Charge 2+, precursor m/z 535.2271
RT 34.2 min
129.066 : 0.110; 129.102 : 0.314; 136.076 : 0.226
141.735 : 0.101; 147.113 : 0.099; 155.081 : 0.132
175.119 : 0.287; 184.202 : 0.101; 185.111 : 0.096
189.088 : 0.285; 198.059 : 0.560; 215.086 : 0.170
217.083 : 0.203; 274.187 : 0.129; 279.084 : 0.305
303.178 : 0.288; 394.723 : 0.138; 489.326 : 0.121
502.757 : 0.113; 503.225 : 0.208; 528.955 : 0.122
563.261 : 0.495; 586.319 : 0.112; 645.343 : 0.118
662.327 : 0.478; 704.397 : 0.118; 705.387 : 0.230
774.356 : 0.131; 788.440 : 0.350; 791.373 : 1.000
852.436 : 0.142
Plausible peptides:
  M(ox)MEVMEQR (prob. 0.50)
  MM(ox)EVMEQR (prob. 0.45)
Protein match: Uncharacterized protein (RvY_04649, A0A1D1UZ04) | Location: 306-313 | Protein's organism: Ramazzottius varieornatus | Observed mass: 1068.440 Da
Assigned peaks, taking the likeliest candidate:
  791.373 y6
  563.261 y4
  662.327 y5
  279.084 b2
  303.178 y2
  175.119 y1
  215.086 b2-CH4SO

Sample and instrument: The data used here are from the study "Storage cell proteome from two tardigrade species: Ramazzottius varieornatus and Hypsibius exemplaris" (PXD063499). Species in the dataset: Ramazzottius varieornatus and Hypsibius exemplaris. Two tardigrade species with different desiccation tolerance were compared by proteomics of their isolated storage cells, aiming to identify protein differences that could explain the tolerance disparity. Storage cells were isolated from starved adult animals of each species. The sample: material: storage cells; treatment: starved 48 h. The proteins were cleaved with trypsin. The measurements used Orbitrap Exploris 480 as the mass spectrometer and HCD for fragmentation.